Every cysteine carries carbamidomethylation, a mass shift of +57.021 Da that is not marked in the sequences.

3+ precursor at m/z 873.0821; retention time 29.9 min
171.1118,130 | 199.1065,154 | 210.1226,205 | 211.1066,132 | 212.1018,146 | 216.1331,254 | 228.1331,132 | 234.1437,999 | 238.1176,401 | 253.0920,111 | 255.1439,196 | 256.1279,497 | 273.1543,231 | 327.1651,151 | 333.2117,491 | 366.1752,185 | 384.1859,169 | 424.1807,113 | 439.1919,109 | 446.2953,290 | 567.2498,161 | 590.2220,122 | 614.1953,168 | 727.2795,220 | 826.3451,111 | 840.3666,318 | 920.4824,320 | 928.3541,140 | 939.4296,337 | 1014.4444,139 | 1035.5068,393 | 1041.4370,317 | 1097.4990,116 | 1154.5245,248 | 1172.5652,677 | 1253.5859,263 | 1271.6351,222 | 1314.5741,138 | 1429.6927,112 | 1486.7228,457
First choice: GPTQGGSATTSSVGSAVHDSCNLLVSK
Assignment confidence: 90%
Theoretical neutral mass: 2616.2450 Da
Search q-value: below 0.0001
Residues whose order the peaks leave open: G1-T3, G5-V13, S15-A16, S20-L23, S26-K27
Peak identities: internal-AV = 171.1118, internal-PT = 199.1065, y2-H2O = 216.1331, a3 = 228.1331, y2 = 234.1437, b3-H2O = 238.1176, internal-HD = 253.0920, b3 = 256.1279, internal-PTQ = 327.1651, y3 = 333.2117, b4-H2O = 366.1752, b4 = 384.1859, b5-NH3 = 424.1807, internal-VHDS = 439.1919, y4 = 446.2953, b7-H2O = 567.2498, y8 = 920.4824, b12-H2O = 1014.4444, y9 = 1035.5068, y10 = 1172.5652, y11 = 1271.6351, y13 = 1429.6927, y14 = 1486.7228

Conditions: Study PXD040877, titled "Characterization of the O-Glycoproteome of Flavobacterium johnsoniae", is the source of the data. Organism(s): Flavobacterium johnsoniae UW101. Sample details: strain: UW101; material: soluble fraction; extract: SDS-PAGE gel bands, trypsin digest. Proteolysis: trypsin. Acquired on Orbitrap Fusion Lumos.